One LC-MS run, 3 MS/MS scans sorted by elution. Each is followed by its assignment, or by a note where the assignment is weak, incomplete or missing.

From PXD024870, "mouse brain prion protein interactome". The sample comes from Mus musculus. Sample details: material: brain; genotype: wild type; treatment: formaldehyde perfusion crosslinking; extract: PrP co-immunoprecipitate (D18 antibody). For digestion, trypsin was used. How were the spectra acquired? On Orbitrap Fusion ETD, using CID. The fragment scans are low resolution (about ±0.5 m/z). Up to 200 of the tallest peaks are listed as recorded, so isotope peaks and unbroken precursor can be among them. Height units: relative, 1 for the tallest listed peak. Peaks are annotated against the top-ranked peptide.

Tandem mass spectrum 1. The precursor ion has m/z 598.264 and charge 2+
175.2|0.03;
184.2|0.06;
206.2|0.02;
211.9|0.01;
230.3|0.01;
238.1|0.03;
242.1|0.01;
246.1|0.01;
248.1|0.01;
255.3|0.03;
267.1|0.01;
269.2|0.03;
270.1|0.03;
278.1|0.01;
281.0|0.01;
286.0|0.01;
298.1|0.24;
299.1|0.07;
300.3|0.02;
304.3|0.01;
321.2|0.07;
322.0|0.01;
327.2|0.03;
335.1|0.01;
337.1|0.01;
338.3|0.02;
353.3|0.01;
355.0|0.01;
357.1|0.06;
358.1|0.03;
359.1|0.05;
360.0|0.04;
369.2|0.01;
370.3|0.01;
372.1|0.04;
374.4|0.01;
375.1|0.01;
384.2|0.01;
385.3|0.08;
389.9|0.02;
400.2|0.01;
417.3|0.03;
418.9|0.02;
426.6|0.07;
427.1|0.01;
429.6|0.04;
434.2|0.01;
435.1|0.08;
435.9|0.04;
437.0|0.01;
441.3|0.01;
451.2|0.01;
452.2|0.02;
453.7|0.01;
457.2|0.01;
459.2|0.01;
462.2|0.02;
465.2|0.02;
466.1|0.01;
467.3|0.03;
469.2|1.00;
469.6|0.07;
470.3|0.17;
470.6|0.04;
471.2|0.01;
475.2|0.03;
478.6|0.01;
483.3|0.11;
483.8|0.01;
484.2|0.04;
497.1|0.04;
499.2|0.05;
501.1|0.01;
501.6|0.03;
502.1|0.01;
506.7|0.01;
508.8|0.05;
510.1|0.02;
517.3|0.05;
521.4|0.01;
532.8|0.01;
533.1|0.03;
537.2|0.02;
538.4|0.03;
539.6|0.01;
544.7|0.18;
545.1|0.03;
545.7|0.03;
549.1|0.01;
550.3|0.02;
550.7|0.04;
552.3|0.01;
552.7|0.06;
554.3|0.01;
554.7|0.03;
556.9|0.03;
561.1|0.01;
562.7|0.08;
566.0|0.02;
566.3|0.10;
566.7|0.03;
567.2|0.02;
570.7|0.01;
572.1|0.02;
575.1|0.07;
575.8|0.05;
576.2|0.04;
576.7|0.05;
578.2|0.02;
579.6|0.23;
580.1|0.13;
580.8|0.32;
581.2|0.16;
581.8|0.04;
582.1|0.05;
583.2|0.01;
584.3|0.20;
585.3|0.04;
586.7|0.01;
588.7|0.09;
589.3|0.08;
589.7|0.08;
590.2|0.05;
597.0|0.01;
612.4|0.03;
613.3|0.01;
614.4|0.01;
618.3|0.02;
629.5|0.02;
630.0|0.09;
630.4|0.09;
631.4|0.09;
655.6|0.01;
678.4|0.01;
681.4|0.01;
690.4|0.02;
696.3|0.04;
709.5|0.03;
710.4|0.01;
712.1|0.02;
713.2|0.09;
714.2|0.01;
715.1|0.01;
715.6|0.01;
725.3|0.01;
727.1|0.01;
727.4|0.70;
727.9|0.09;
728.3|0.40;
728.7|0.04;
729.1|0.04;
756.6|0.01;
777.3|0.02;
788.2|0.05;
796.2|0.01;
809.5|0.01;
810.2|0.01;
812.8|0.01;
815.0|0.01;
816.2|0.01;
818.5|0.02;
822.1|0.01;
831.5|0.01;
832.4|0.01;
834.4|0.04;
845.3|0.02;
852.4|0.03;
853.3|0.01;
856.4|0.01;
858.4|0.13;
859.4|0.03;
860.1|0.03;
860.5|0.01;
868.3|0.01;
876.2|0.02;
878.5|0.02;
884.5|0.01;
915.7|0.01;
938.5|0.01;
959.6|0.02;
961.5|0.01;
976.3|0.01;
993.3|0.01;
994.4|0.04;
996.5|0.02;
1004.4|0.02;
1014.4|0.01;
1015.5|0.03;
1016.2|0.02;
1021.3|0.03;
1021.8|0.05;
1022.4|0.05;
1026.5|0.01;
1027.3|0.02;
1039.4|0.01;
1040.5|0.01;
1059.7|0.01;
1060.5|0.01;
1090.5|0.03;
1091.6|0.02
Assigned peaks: 175.2 (y1 +R), 338.3 (y2 +Y), 469.2 (y3 +M), 584.3 (y4 +N[Deamidated]), 713.2 (y5 +E), 327.2 (b2 +YY), 483.3 (b3 +R), 612.4 (b4 +E), 727.4 (b5 +N[Deamidated]), 858.4 (b6 +M), 321.2 (y2-NH3), 566.3 (y4-H2O), 696.3 (y5-NH3), 852.4 (y6-NH3), 1015.5 (y7-NH3), 585.3 (y4 M+1), 613.3 (b4 M+1), 714.2 (y5 M+1), 853.3 (y6-NH3 M+1), 859.4 (b6 M+1)
Proposed sequence: YYREN[Deamidated]MYR, high, 99%

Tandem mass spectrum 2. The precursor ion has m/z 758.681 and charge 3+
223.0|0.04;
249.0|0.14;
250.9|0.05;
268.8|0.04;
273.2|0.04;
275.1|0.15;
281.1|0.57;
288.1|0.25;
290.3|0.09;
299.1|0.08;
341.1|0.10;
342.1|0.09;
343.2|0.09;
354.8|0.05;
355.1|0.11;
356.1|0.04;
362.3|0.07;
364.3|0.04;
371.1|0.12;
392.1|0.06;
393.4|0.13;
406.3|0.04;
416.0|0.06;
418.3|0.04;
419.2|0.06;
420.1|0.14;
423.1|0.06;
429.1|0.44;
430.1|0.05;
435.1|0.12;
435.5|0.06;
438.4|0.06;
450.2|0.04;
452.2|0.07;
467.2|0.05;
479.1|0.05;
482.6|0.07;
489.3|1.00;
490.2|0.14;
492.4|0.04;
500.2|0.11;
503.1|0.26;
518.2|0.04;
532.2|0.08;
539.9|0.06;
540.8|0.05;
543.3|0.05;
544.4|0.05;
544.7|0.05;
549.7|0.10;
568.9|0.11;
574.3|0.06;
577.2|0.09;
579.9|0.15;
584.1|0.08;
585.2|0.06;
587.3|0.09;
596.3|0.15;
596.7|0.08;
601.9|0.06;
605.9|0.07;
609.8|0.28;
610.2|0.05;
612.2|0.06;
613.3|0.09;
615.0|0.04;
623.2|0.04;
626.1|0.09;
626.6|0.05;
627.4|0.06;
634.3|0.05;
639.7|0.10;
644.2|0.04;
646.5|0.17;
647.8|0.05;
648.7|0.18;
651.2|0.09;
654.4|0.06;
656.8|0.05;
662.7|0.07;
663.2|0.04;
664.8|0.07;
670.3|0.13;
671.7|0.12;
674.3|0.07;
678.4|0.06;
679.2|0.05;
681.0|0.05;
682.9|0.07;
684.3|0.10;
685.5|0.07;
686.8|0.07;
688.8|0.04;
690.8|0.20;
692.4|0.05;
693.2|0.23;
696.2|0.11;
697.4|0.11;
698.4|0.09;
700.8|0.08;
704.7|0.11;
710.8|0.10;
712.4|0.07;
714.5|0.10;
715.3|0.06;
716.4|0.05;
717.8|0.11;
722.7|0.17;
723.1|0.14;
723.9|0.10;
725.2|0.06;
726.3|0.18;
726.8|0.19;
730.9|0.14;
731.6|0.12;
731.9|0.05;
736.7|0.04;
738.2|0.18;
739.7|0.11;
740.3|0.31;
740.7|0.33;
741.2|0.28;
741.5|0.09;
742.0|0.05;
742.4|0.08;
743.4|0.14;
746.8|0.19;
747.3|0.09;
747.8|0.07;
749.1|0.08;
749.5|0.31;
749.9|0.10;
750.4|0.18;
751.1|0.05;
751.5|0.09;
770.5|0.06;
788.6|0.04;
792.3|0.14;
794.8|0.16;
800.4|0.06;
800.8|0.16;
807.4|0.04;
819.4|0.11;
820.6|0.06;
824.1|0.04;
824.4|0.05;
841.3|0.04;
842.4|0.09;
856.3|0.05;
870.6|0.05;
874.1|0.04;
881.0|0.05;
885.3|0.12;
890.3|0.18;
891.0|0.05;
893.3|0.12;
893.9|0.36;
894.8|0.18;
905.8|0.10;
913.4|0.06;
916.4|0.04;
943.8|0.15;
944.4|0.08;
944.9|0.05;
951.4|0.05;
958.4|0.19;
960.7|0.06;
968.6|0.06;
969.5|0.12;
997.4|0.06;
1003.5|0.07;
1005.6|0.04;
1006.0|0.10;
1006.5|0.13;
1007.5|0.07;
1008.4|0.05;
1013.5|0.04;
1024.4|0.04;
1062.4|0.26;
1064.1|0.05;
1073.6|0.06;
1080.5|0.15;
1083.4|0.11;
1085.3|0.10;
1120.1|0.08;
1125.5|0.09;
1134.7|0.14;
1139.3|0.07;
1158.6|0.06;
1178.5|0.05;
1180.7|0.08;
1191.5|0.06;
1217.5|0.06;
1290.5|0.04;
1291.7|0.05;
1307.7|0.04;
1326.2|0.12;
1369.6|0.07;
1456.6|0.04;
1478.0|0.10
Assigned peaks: 489.3 (y5), 1006.5 (y9), 1134.7 (y10 +K), 1191.5 (y11 +G), 717.8 (y13++ +QN[Deamidated]), 890.3 (y16++ +MNV), 958.4 (y17++ +H), 968.6 (b8), 1083.4 (b9 +N[Deamidated]), 792.3 (b13++), 893.9 (b15++ +SD), 341.1 (b3-H2O), 587.3 (y6-NH3 or y11-H2O++), 596.3 (y11++ or b15+++), 490.2 (y5 M+1), 1007.5 (y9 M+1)
Proposed sequence: LNMHMNVQN[Deamidated]GKWESDPSGTK, medium, 70%; else LNMHMNVQ[Deamidated]NGKWESDPSGTK, very low, 15%; else LNMHMN[Deamidated]VQNGKWESDPSGTK, very low, 10%
These differ only in where the modification sits.

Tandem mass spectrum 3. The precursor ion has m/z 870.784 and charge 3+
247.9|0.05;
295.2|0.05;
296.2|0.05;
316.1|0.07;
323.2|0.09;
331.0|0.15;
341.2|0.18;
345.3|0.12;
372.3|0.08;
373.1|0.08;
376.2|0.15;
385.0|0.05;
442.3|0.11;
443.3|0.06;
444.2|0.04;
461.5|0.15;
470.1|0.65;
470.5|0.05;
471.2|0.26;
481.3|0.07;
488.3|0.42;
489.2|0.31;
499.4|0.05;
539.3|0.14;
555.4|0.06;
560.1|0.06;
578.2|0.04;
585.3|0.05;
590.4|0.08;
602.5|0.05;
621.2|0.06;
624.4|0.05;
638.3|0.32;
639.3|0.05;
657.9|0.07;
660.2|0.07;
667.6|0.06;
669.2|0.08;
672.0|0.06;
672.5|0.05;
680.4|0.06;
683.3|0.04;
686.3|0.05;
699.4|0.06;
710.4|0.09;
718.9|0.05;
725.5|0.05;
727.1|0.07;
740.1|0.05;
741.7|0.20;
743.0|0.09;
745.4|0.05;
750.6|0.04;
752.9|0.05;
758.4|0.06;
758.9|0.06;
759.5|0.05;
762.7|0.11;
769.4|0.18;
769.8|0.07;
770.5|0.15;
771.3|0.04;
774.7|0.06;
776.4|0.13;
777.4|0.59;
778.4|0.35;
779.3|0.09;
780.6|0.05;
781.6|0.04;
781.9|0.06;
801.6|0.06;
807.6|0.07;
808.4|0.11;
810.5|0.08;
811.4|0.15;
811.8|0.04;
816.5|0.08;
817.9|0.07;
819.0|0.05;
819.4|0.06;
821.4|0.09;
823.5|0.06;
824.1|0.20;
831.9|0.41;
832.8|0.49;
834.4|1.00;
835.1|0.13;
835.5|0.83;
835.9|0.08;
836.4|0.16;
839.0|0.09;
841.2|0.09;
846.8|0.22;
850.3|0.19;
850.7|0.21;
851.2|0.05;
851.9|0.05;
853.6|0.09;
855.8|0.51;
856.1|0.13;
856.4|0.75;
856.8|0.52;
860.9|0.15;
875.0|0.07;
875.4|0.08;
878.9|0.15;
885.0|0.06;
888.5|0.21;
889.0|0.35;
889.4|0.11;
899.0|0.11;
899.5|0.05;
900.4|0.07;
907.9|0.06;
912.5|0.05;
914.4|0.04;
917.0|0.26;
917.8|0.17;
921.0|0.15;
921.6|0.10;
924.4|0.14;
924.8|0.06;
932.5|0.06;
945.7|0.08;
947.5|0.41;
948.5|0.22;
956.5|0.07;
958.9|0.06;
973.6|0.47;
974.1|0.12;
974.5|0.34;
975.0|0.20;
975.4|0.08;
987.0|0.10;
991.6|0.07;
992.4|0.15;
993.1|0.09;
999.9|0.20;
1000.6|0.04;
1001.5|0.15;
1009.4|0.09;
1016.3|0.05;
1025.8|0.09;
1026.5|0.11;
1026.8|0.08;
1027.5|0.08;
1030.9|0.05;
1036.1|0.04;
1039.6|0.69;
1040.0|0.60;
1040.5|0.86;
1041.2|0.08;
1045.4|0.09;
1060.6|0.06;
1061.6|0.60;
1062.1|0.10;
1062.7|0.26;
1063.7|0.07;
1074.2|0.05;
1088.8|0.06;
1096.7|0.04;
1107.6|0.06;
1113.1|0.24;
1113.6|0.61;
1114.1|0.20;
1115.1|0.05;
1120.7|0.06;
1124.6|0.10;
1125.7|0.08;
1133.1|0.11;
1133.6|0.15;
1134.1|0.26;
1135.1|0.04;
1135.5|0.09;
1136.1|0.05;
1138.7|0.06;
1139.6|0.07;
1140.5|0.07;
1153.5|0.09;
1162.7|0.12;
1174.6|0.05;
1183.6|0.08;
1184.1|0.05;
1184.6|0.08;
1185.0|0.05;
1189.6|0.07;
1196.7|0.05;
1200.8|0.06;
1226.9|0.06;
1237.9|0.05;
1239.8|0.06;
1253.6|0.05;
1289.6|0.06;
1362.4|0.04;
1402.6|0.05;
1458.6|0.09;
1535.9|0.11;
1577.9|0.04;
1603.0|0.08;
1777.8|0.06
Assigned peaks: 345.3 (y3 +TPK), 680.4 (y6 +TYA), 777.4 (y7 +P), 834.4 (y8 +G), 947.5 (y9 +L), 1060.6 (y10 +L), 821.4 (y15++), 878.9 (y16++ +D), 987.0 (y18++ +SQ), 1036.1 (y19++ +V), 376.2 (b3 +DFI), 539.3 (b4 +Y), 638.3 (b5 +V), 725.5 (b6 +S), 853.6 (b7 +Q), 831.9 (b14++), 888.5 (b15++ +L), 917.0 (b16++ +G), 1133.6 (b20++), 639.3 (b5 M+1), 778.4 (y7 M+1), 948.5 (y9 M+1)
Proposed sequence: DFIYVSQDPKDQLLLGPTYATPK isolated at M+1, fairly high, 85%